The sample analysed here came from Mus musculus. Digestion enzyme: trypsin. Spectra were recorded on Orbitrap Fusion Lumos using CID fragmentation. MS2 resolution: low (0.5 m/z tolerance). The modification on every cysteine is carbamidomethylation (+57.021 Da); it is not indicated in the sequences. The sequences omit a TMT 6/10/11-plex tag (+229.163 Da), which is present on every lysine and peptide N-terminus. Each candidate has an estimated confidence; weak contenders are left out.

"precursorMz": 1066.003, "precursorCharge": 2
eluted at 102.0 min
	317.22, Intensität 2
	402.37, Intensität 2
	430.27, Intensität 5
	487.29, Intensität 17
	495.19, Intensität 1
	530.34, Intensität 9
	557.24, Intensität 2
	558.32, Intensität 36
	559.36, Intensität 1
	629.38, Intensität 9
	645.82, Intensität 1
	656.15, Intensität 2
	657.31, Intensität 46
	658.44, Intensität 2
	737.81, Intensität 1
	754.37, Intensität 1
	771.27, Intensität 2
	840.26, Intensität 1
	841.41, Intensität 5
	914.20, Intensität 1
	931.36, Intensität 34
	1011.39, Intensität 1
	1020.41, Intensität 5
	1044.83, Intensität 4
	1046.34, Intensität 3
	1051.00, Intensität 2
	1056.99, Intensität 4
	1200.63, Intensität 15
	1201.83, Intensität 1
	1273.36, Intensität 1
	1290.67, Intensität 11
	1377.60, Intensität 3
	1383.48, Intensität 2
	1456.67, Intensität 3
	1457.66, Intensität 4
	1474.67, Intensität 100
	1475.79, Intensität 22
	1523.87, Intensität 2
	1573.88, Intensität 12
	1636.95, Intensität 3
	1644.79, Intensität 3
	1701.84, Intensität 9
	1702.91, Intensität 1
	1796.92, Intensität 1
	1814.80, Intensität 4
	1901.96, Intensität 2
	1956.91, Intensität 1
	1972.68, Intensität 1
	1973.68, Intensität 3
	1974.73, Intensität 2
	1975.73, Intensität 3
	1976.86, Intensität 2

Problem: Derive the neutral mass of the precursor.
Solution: Mass (neutral) 2129.991 Da, computed as (m/z − 1.00728) × 2.

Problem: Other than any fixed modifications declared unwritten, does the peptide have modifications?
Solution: No, none.

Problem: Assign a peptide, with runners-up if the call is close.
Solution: SLGAVPSPFDCYLCCR (very strong, 99%)

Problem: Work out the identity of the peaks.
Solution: 430.27 is b2; 487.29 is b3; 495.19 is y3; 530.34 is a4; 558.32 is b4; 559.36 is b4 13C; 629.38 is a5; 657.31 is b5; 658.44 is b5 13C; 841.41 is b7; 931.36 is y6; 1046.34 is y7; 1056.99 is parent-H2O++; 1200.63 is b10; 1290.67 is y9; 1377.60 is y10; 1456.67 is y11-H2O; 1457.66 is y11-NH3; 1474.67 is y11; 1475.79 is y11 13C; 1573.88 is y12; 1636.95 is b13; 1644.79 is y13; 1701.84 is y14; 1702.91 is y14 13C; 1814.80 is y15; 1956.91 is b15